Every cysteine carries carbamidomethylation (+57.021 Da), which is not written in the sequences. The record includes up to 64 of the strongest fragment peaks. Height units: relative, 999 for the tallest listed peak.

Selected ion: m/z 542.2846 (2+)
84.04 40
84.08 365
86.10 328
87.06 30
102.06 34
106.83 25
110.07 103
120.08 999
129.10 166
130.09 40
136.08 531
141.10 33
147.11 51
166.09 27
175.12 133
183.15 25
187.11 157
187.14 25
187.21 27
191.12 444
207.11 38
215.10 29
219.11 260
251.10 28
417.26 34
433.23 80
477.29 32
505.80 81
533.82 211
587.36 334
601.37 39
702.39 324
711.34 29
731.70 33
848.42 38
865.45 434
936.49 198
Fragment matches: {"immonium F": 120.08, "immonium Y": 136.08, "a2": 191.12, "y6": 865.45, "y4": 587.36, "immonium L/I": 86.10, "y5": 702.39, "b2": 219.11, "y7": 936.49, "y1": 175.12, "y6^2": 433.23, "y6-NH3": 848.42, "y2": 417.26}
Possible identities: {"FAYDGLK(gg)R": 0.99}
Modifications: a diglycine remnant of ubiquitin on K7
Elemental formula: C49H74N14O14
Theoretical neutral mass: 1082.5509 Da
Cleavages seen: 6 of 7
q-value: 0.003
Order not fixed by the main ion series: G5-L6

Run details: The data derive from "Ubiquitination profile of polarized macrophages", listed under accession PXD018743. In terms of species, the sample is from Mus musculus. The sample: material: macrophages; treatment: interleukin-4; extract: K-ε-GG ubiquitin remnant peptide enrichment. Peptides were generated by digestion with trypsin. Fragmentation by HCD; spectra measured on Q Exactive.